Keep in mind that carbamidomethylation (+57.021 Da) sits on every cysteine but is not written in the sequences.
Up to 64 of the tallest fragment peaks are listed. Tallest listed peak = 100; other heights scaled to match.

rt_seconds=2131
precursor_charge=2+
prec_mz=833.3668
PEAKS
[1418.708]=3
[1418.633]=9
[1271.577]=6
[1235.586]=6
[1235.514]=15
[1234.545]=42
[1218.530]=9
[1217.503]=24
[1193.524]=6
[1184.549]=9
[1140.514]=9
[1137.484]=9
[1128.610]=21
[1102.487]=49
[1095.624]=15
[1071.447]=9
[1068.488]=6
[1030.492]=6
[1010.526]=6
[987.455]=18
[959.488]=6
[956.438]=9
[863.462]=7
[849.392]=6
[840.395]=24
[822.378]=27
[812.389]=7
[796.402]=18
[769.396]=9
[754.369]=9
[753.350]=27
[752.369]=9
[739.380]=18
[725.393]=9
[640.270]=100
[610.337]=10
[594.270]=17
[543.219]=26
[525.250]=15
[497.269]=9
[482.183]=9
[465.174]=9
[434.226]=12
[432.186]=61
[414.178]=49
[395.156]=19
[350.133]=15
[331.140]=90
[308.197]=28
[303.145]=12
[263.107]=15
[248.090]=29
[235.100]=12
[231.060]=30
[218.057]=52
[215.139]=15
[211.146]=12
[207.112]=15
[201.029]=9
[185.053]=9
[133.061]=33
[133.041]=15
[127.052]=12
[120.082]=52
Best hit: CGITPPLGCDLSFDN - 0.99
Mods: only the fixed ones; Precursor mass error: +1.0 ppm; Bond coverage: 12 of 14; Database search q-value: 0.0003; Protein: 2S albumin-like (LOC101510519, A0A1S2XDF0); Protein's organism: Cicer arietinum; Order not fixed by the main ion series: C1-G2, P6-L7
Ions assigned:
120.082 F immonium
133.041 a1
133.061 y1
211.146 internal PL
215.139 internal IT
218.057 b2
231.060 y2-NH3
248.090 y2
303.145 a3
308.197 internal PPL
331.140 b3
350.133 internal SFD
395.156 y3
414.178 b4-H2O
432.186 b4
482.183 y4
525.250 internal PPLGC
543.219 internal PLGCD
739.380 b7
796.402 b8
956.438 b9
1071.447 b10
1137.484 y10
1184.549 b11
1217.503 y11-NH3
1234.545 y11
1271.577 b12
1418.633 b13

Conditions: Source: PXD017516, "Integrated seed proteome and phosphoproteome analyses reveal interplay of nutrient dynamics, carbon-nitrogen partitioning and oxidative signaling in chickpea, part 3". The sample is from Cicer arietinum. Experimental condition: material: seed; extract: TiO2 phosphopeptide enrichment. Proteins were proteolysed with trypsin. These spectra were measured on TripleTOF 6600.